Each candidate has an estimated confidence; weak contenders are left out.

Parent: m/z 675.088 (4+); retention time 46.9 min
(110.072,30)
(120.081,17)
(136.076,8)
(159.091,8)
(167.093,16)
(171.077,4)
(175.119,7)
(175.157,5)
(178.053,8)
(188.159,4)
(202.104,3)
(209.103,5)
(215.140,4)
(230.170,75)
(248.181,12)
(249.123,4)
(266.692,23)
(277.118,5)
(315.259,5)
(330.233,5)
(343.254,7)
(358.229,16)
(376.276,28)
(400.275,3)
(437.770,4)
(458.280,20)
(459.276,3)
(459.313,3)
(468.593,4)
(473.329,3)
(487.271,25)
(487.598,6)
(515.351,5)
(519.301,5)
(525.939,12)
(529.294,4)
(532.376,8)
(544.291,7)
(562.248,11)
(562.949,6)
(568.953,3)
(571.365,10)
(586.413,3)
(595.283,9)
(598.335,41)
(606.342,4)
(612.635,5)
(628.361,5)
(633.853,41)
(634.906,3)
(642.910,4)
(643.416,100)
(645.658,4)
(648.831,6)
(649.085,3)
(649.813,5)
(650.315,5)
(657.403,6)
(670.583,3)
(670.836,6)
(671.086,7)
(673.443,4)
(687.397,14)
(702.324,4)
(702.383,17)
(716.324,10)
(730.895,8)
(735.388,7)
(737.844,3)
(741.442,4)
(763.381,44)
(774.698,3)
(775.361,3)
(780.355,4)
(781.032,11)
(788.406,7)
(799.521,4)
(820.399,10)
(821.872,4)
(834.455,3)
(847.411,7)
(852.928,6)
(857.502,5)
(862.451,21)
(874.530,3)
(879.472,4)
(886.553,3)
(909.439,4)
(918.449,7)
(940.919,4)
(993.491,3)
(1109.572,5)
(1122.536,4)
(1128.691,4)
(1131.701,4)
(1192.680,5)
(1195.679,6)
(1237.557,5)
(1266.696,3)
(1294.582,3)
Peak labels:
* 230.170 = tag ion
* 763.381 = b4
* 633.853 = y10^2
* 598.335 = y9^2
* 110.072 = immonium H
* 376.276 = y1
* 487.271 = b2
* 266.692 = y2^2
* 862.451 = b5
* 120.081 = immonium F
* 358.229 = b1
* 687.397 = y4-NH3
* 525.939 = y12^3
* 716.324 = b9^2
* 532.376 = y2
* 730.895 = y11^2
* 136.076 = immonium Y
* 918.449 = y14^2
* 788.406 = y12^2
* 735.388 = a4
* 671.086 = precursor-NH3^4+i
* 670.836 = precursor-NH3^4
* 487.598 = y11^3
* 852.928 = y13^2
* 1237.557 = b8
* 612.635 = y14^3
* 277.118 = internal EF
* 515.351 = y2-NH3
* 857.502 = y6-NH3
* 519.301 = y7^2
* 330.233 = a1
* 645.658 = y15^3
* 909.439 = y14-H2O^2
* 1122.536 = b7
* 437.770 = y6^2
* 249.123 = internal EF-CO
* 940.919 = b14^2
* 821.872 = b12-H2O^2
* 606.342 = a3
* 780.355 = b11^2
* 834.455 = a5
* 1266.696 = y10
* 459.276 = a2
* 670.583 = precursor-H2O^4
* 774.698 = b18^3
* 568.953 = y13^3
* 993.491 = b6
* 874.530 = y6
Interpretation: (tmt)-QEFEVMEDH(cam)AGTYGLGDRK(tmt) [medium] or (tmt)-QEFEVMED(cam)HAGTYGLGDRK(tmt) [very low]
Localization is not certain.
Neutral mass: 2696.323 Da

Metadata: Taxonomy: Homo sapiens. The sample: treatment: in vitro phosphorylation by ZAP70. The sample was digested using trypsin.